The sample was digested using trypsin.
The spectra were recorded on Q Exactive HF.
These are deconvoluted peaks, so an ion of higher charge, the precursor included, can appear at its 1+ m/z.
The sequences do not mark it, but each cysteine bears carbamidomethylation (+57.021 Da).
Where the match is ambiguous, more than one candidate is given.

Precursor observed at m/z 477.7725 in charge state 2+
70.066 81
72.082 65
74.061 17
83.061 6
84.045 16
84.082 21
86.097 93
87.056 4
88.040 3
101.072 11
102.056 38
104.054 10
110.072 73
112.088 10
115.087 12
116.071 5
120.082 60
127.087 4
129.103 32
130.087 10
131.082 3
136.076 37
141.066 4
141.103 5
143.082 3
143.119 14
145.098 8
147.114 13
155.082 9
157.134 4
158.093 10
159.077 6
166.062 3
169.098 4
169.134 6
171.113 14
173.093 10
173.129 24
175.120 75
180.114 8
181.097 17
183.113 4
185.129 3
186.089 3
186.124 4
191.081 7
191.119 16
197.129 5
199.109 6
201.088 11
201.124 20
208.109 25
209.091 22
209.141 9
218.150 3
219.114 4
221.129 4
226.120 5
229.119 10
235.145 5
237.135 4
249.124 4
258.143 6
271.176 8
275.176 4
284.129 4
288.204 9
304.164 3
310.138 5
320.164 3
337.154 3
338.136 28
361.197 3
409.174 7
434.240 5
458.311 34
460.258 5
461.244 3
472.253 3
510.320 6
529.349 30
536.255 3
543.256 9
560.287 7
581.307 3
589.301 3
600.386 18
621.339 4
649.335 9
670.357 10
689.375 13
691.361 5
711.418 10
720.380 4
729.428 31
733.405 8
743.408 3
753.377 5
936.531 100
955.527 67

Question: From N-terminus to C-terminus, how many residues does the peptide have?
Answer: 9 amino acid residues.

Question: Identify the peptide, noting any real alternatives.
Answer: QPEAAGLIR
Probability: 99%

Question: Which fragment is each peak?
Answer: 70.066 = Imm-P, 84.045 = Imm-E-H2O, 86.097 = Imm-L/I, 101.072 = a1+, 102.056 = Imm-E, 112.088 = Imm-R-NH3, 158.093 = y1-NH3+, 175.120 = y1+, 208.109 = b2-H2O+, 209.091 = b2-NH3+, 226.120 = b2+, 271.176 = y2-NH3+, 288.204 = y2+, 337.154 = b3-H2O+, 338.136 = b3-NH3+, 409.174 = b4-NH3+, 458.311 = y4+, 529.349 = y5+, 600.386 = y6+, 649.335 = b7-H2O+, 711.418 = y7-H2O+, 729.428 = y7+

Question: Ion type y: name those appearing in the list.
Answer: y1, y2, y4, y5, y6 and y7.

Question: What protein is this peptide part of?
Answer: ATP synthase subunit c (atpE, A0ABY3Z047), residues 45 to 53.

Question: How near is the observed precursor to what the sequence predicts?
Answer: Theoretical m/z = 477.7720, thus error = +1.1 ppm.

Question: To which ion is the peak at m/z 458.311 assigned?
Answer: The peak at m/z 458.311 belongs to y4+, i.e. the last 4 residues (GLIR), charge 1+.